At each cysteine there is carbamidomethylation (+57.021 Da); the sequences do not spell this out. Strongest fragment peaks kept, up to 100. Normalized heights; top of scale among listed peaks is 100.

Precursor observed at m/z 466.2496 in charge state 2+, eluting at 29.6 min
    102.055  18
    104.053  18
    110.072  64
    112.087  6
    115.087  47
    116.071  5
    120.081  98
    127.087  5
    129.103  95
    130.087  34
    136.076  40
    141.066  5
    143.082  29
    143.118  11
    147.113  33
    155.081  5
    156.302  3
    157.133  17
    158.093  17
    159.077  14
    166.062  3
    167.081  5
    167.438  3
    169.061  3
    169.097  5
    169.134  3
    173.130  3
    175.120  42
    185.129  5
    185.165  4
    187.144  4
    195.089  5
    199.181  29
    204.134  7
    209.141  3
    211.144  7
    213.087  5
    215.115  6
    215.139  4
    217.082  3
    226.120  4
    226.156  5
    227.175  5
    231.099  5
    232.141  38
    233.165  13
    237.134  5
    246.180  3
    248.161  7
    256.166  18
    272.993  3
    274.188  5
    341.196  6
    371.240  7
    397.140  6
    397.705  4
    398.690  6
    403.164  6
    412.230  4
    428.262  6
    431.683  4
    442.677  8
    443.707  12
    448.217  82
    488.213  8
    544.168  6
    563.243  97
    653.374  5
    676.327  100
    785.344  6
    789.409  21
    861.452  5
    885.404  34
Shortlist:
  AALLDSEGR	very strong
Mods: none | Elemental formula: C38H66N12O15 | Theoretical neutral mass: 930.4771 Da | Precursor mass error: +8.1 ppm | Intensity explained: 41% | Bond coverage: 6 of 8 | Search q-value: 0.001 | Precursor neutral mass: 930.485 Da | Order taken from the database: S6-E7
Ion assignments:
102.055	E immonium
112.087	R-NH3 immonium
115.087	a2
143.082	b2
158.093	y1-NH3
175.120	y1
215.115	y2-NH3
232.141	y2
256.166	b3
448.217	y4
563.243	y5
676.327	y6
789.409	y7

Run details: Cell pellets lysed in SDS/DTT with heating and sonication, FASP digestion with trypsin, desalted; nanoLC on a 50 cm C18 column with a 90 min gradient; Q Exactive data-dependent top-10 HCD. Enzymatic digestion was performed using trypsin. Instrument | Q Exactive.